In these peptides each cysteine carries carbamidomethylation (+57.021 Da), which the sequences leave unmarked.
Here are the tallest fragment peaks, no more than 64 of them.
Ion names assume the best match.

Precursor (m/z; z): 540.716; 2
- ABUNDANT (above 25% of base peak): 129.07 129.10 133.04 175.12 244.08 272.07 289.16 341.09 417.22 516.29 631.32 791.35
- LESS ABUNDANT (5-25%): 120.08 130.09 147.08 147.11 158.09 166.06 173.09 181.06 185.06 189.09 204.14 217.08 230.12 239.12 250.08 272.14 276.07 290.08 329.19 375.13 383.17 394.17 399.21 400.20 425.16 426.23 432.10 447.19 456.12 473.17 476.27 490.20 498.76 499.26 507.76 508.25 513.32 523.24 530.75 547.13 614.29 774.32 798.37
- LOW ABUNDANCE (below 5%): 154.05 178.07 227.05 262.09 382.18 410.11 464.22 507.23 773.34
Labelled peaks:
* 175.12 = y1 +R
* 289.16 = y2 +N
* 417.22 = y3 +Q
* 516.29 = y4 +V
* 631.32 = y5 +D
* 791.35 = y6 +C
* 290.08 = b2 +EC
* 158.09 = y1-NH3
* 272.14 = y2-NH3
* 399.21 = y3-H2O
* 400.20 = y3-NH3
* 499.26 = y4-NH3
* 614.29 = y5-NH3
* 773.34 = y6-H2O
* 774.32 = y6-NH3
* 272.07 = b2-H2O
* 432.10 = b3-H2O
* 547.13 = b4-H2O
* 262.09 = a2
* 276.07 = internal CD
* 375.13 = internal CDV
* 133.04 = immonium C(cam)
Candidates:
  ECCDVQNR: 99%
Modified residues: only the fixed ones
Elemental formula: C39H65N15O17S2
Share of listed intensity explained: 55%
Bonds covered: 6 of 7
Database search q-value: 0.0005
Neutral mass: 1079.417 Da
Order taken from the database: E1-C2

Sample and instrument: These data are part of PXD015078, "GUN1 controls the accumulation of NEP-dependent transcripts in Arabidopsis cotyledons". Biological source: Arabidopsis thaliana. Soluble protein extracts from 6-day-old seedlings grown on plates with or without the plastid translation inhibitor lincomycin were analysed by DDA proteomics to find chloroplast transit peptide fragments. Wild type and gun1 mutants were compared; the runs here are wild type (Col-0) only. Recorded for this sample: strain: Col-0; genotype: wild type; material: seedlings (cotyledons); treatment: lincomycin; time: 6 days after sowing; extract: soluble protein fraction. Enzyme: trypsin. Note that the instrument was Q Exactive.